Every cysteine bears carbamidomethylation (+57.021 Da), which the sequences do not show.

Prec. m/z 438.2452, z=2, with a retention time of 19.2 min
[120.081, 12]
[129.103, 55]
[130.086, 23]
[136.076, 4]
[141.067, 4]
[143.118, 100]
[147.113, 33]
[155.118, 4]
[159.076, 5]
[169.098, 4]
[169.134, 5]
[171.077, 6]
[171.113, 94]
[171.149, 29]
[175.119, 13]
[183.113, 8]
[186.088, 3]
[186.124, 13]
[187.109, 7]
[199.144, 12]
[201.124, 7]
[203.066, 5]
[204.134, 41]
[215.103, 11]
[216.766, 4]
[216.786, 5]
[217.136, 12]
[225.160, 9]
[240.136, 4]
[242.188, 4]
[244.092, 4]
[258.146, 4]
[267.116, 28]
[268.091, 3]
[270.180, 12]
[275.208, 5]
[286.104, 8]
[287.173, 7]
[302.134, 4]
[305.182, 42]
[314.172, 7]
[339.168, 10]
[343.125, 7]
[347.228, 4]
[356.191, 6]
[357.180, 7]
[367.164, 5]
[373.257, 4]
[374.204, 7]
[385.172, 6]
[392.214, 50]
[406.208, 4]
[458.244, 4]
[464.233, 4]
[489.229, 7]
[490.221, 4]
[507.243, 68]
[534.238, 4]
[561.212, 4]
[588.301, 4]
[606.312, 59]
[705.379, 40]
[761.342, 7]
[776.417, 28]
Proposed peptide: VAVVDSTGK (confidence 99%)
Bond coverage: 8 of 8 | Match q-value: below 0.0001 | Protein: Transcription accessory protein (tex, B4EZJ1) | Protein positions: 341-349
Annotation: a2 (143.118), b2 (171.113), y5 (507.243), y6 (606.312), y1-H2O (129.103), y4 (392.214), y3 (305.182), y2 (204.134), y7 (705.379), y1 (147.113), VV-CO internal (171.149), y8 (776.417), y1-NH3 (130.086), y2-H2O (186.124), VV internal (199.144), b3 (270.180), VD internal (215.103), VVD internal (314.172), y3-H2O (287.173), y4-H2O (374.204), y2-NH3 (187.109), y5-H2O (489.229), TG internal (159.076), DS internal (203.066), y6-H2O (588.301), a3 (242.188), y5-NH3 (490.221), VDS internal (302.134), TG-H2O internal (141.067)

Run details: The study covers Candida albicans and Proteus mirabilis HI4320. Conditions of this sample: strain: HI4320; medium: KBM cell culture medium; treatment: none (unconditioned medium); time: 5 h. Peptides were generated by digestion with trypsin. Run on Q Exactive HF.